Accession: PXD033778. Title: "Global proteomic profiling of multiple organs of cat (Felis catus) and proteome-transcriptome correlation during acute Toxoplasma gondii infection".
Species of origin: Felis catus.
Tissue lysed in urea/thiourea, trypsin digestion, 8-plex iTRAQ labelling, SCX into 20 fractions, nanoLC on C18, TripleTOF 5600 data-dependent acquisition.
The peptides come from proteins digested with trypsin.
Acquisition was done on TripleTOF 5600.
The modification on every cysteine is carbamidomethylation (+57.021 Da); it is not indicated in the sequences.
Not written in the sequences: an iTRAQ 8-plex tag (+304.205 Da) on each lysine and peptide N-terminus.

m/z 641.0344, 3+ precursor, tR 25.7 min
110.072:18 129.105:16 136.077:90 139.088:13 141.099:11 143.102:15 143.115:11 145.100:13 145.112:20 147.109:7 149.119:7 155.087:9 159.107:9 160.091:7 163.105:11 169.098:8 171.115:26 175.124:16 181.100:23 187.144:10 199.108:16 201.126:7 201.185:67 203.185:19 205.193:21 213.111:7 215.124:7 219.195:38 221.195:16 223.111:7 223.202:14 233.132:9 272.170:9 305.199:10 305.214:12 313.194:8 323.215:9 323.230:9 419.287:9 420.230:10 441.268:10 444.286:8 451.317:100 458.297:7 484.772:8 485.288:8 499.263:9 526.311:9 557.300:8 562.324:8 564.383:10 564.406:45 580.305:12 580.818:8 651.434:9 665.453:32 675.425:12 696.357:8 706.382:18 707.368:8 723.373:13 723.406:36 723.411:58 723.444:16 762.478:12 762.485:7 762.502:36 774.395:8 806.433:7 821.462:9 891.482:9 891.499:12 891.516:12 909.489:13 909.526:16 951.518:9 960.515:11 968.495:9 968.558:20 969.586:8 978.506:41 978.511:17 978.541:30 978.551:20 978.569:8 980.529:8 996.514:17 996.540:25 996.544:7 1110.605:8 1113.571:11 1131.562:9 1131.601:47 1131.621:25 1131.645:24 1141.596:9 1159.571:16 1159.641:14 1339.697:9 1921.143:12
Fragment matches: y1 +K at 451.317, y2 +L at 564.406, y3 +T at 665.453, y4 +P at 762.502, b3 +RFD at 723.411, b5 +VS at 909.526, b6 +S at 996.540, b7++ +Y at 580.305, b3-NH3 at 706.382, b5-H2O at 891.499, b6-H2O at 978.541, b7-H2O at 1141.596, b9-H2O at 1339.697, immonium Y at 136.077, intact tag at 305.214
Possible peptides:
1. RFDVSSYPTLK: 99%
Modifications: only the fixed ones; Molecular formula: C74[13C]14H141N21[15N]2O24; Precursor error: -6.1 ppm; Protein: Protein disulfide-isomerase (PDIA4, A0ABI8A4T8); Taxon: Felis catus